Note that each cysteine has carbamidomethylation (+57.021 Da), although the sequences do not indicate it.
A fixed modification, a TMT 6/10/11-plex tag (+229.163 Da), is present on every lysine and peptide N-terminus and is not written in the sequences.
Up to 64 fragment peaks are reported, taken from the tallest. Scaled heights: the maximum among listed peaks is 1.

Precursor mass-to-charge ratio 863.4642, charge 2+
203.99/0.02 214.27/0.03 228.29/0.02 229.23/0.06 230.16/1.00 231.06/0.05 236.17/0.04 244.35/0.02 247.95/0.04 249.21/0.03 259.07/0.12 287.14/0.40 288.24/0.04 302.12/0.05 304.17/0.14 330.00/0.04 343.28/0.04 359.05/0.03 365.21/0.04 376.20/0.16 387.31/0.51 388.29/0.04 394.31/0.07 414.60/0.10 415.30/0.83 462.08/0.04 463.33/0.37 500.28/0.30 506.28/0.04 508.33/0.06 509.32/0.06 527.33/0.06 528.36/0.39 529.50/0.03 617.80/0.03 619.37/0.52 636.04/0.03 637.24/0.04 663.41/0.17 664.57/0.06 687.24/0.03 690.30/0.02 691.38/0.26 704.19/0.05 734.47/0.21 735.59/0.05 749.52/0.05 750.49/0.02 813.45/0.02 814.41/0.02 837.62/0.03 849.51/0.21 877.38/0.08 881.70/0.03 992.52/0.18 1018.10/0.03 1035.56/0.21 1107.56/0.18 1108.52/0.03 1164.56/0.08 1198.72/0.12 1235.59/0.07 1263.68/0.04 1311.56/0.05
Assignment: GQLYWDDGVSK
ID confidence: 99%
Could also be: none close
Modifications: only the fixed ones
Molecular formula: C73[13C]8H122N16[15N]2O23
Monoisotopic mass: 1724.9139 Da
Mass error: -0.0 ppm
Share of listed intensity explained: 65%
Bond coverage: 10 of 10
Source protein: Sucrase-isomaltase, intestinal (Mgam2-ps, A0A571BDS5)
Location: 803-813
Organism: Mus musculus
Neutral mass: 1724.914 Da
Identified fragments: b1 (287.14); y1 (376.20); a2 (387.31); b2 (415.30); y2 (463.33); a3 (500.28); b3 (528.36); b3 13C (529.50); y4 (619.37); a4 (663.41); b4 (691.38); y5 (734.47); y5 13C (735.59); y6 (849.51); b5 (877.38); b6 (992.52); y7 (1035.56); b7 (1107.56); b7 13C (1108.52); b8 (1164.56); y8 (1198.72); b9 (1263.68)

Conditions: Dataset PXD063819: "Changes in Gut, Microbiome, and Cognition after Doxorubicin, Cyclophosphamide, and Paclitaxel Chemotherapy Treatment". Source organism: Mus musculus. Digestion protease: trypsin. Instrument: Orbitrap Eclipse. Fragment m/z values are accurate only to about 0.5.